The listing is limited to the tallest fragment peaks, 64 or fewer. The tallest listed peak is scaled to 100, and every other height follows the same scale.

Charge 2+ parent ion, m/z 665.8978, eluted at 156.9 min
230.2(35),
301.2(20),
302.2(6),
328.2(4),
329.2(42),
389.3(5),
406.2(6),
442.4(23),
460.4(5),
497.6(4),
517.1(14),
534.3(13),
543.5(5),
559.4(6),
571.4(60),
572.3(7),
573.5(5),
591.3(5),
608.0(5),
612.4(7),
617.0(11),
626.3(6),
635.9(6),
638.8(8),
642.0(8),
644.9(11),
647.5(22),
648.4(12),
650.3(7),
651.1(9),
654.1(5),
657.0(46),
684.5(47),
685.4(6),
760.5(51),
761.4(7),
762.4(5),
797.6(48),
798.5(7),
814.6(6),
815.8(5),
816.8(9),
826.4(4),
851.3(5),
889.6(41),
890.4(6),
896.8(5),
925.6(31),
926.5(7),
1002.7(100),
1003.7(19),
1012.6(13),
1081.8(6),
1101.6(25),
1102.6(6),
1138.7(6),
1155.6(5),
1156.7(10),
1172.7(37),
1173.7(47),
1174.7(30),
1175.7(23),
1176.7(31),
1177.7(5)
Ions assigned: 406.2: y4; 534.3: y5; 647.5: y6; 760.5: y7; 889.6: y8; 1002.7: y9; 329.2: b1; 442.4: b2; 571.4: b3; 684.5: b4; 797.6: b5; 925.6: b6; 1012.6: b7; 1156.7: b9; 389.3: y4-NH3; 1081.8: b8-H2O; 1138.7: b9-H2O; 543.5: a3; 301.2: y3-H2O or a1; 657.0: prec-H2O²⁺; 572.3: b3+i; 648.4: y6+i; 685.4: b4+i; 761.4: y7+i; 798.5: b5+i; 890.4: y8+i; 926.5: b6+i; 1003.7: y9+i
Putative peptide: [+229.1629]-VLELIQSSGR
Est. probability: 99%
Alternative assignments: nothing close
Modifications: a TMT 6/10/11-plex tag on the N-terminus; Monoisotopic mass: 1329.7819 Da; Bond coverage: 8 of 9; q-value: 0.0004; Protein: UMP-CMP kinase 2, mitochondrial (Cmpk2, Q3U5Q7); Location: 438-447; Organism: Mus musculus; Neutral mass: 1329.781 Da; Residues whose order the peaks leave open: S8-G9

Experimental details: Source species: Mus musculus. Whole eyes minus lens; reduction, alkylation, ethanol-chloroform precipitation, trypsin digestion, TMT11 labelling, pooled, high-pH reversed-phase fractionation into 12 fractions, SPS-MS3 on Orbitrap Fusion Lumos. The digesting enzyme was trypsin. MS2 spectra: CID, acquired on Orbitrap Fusion Lumos. Fragment tolerance: 0.5 m/z.